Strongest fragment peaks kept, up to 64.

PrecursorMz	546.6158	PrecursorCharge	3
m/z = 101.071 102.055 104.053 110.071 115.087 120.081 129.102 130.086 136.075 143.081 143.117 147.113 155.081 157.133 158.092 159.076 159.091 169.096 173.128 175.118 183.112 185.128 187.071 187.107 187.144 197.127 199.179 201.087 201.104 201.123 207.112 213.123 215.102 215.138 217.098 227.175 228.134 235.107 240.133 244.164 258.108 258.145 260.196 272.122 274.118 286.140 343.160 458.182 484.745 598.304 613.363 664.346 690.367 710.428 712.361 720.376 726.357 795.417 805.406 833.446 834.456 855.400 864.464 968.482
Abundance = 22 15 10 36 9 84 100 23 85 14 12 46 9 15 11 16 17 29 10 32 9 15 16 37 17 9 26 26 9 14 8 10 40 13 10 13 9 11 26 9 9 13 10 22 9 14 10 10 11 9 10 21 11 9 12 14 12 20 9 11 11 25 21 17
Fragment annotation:
- 175.118: y1 +R
- 598.304: y5
- 726.357: y6 +Q
- 855.400: y7 +E
- 968.482: y8 +I
- 484.745: y8^2
- 712.361: y13^2
- 215.102: b2 +VD
- 286.140: b3 +A
- 158.092: y1-NH3
- 187.107: a2
- 258.145: a3
- 258.108: int DAA
- 272.122: int AAE
- 343.160: int AAEA
- 101.071: imm(Q)
- 102.055: imm(E)
- 110.071: imm(H)
Ranking:
1. VDAAEAIIEQTAGH(cam)R, 0.70

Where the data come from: Digestion enzyme: trypsin. The peptide ions were fragmented by HCD; the mass spectrometer was Q Exactive.